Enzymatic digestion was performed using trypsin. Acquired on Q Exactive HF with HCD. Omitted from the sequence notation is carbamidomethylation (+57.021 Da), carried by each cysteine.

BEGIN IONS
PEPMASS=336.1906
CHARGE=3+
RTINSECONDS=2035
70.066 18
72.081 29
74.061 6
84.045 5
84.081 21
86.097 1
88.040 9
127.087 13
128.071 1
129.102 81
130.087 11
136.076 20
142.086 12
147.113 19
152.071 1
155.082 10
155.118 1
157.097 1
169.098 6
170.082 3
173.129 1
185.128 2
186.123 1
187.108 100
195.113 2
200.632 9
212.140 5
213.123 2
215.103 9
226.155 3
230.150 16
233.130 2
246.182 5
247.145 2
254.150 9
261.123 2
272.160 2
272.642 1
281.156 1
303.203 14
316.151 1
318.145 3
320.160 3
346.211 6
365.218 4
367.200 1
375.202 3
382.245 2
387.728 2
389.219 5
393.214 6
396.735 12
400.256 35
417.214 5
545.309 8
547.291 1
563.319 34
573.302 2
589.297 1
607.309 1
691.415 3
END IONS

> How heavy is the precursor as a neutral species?
The expression (m/z − 1.00728) × 3 evaluates to 1005.550 Da.

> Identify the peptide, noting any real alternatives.
DVTKYPGVK
Posterior probability: 99%
Lower-ranked matches: n/a

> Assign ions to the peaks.
187.108 (a2) | 129.102 (y1-H2O) | 400.256 (y4) | 563.319 (y5) | 72.081 (imm(V)) | 84.081 (imm(K-NH3)) | 136.076 (imm(Y)) | 147.113 (y1) | 70.066 (imm(P)) | 230.150 (int(TK)) | 303.203 (y3) | 127.087 (int(PG-CO)) | 396.735 (y7^2+) | 130.087 (y1-NH3) | 155.082 (int(PG)) | 200.632 (y4^2+) | 254.150 (int(PGV)) | 215.103 (b2) | 88.040 (a1) | 74.061 (y1^2+) | 346.211 (y6^2+) | 393.214 (int(TKY)) | 389.219 (int(KYP)) | 246.182 (y2) | 212.140 (int(TK-H2O)) | 417.214 (int(YPGV)) | 318.145 (int(YPG)) | 375.202 (int(TKY-H2O)) | 691.415 (y6) | 387.728 (y7-H2O^2+) | 382.245 (y4-H2O) | 233.130 (int(YP-CO)) | 261.123 (int(YP)) | 607.309 (b5) | 316.151 (b3) | 589.297 (b5-H2O) | 157.097 (int(GV))

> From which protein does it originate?
Uncharacterized protein (PBR_2624, D8DYX9), residues 100 to 108.

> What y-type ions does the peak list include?
y1, y2, y3, y4, y5, y6 and y7.

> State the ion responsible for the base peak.
The ion a2 accounts for m/z 187.108: the first 2 residues (DV), charge 1+, minus CO.